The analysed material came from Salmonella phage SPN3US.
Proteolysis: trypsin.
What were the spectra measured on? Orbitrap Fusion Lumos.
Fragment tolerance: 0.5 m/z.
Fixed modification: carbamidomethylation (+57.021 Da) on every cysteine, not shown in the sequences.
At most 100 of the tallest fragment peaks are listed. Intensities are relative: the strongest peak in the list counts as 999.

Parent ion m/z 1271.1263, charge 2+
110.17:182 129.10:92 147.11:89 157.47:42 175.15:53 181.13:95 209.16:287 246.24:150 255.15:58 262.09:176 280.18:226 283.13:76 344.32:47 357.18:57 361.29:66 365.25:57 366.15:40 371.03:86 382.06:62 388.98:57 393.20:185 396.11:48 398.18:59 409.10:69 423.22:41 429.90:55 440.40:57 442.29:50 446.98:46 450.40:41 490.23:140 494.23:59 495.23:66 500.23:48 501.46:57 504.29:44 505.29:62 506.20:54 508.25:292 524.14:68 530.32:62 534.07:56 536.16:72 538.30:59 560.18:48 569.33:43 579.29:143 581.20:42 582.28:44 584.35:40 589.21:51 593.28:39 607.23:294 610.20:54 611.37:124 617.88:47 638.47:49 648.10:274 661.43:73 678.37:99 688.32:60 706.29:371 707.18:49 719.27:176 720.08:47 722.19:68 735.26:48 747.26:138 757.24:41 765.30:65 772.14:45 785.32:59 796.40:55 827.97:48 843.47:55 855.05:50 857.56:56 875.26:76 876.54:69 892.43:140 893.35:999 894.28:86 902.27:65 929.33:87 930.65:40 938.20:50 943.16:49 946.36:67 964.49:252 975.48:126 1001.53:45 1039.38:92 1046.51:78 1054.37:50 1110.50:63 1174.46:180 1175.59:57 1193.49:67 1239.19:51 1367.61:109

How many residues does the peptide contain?
A total of 23 residues.

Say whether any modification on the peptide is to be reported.
Yes, oxidation on M9.

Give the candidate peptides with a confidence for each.
HAAIDVVWM[+15.9949]AEQPLAPGQSYDVK (confidence 99%)

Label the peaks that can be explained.
129.10 = y1-H2O+, 147.11 = y1+, 181.13 = a2+, 209.16 = b2+, 246.24 = y2+, 262.09 = b3-H2O+, 280.18 = b3+, 361.29 = y3+, 365.25 = a4+, 393.20 = b4+, 490.23 = b5-H2O+, 508.25 = b5+, 524.14 = y4+, 579.29 = a6+, 589.21 = b6-H2O+, 593.28 = y5-H2O+, 607.23 = b6+, 611.37 = y5+, 678.37 = a7+, 688.32 = b7-H2O+, 706.29 = b7+, 707.18 = b7+ 13C, 796.40 = y7+, 892.43 = b8+, 893.35 = y8+, 894.28 = y8+ 13C, 946.36 = y9-H2O+, 964.49 = y9+, 1039.38 = b9+, 1110.50 = b10+, 1174.46 = y11+, 1175.59 = y11+ 13C, 1367.61 = b12+

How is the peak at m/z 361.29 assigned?
m/z 361.29: y3+, the last 3 residues (DVK), charge 1+.

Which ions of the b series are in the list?
b2, b3, b4, b5, b6, b7, b8, b9, b10 and b12.

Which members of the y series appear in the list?
y1, y2, y3, y4, y5, y7, y8, y9 and y11.

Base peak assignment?
The m/z 893.35 peak is y8+, meaning the last 8 residues (PGQSYDVK), charge 1+.